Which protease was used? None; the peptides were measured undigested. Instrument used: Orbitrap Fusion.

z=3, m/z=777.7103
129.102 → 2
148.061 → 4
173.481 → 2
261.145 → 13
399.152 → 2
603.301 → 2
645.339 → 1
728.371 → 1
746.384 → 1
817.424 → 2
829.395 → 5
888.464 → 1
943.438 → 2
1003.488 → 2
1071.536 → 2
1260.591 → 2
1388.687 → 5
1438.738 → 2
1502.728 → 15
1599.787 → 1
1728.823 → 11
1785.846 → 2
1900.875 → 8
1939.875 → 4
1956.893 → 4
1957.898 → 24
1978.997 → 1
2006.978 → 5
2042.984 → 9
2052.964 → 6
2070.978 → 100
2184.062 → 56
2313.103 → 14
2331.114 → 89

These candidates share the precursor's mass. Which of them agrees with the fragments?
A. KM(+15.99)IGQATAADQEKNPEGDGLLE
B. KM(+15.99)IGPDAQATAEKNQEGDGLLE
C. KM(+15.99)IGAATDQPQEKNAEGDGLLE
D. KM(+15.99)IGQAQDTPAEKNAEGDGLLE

It's A: KM(+15.99)IGQATAADQEKNPEGDGLLE. b and y ions that find a matching peak: 21 for A, 11 for B, 11 for C and 12 for D.

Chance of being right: 99%
Annotation: 148.061 y1; 261.145 y2; 603.301 y6; 829.395 y8; 943.438 y9; 1071.536 y10; 645.339 b6; 746.384 b7; 817.424 b8; 888.464 b9; 1003.488 b10; 1260.591 b12; 1388.687 b13; 1502.728 b14; 1599.787 b15; 1728.823 b16; 1785.846 b17; 1900.875 b18; 1957.898 b19; 2070.978 b20; 2184.062 b21; 728.371 b7-18; 1438.738 b14-64; 1939.875 b19-18; 2006.978 b20-64; 2052.964 b20-18; 2042.984 a20; 2331.114 prec; 399.152 internal-PEGD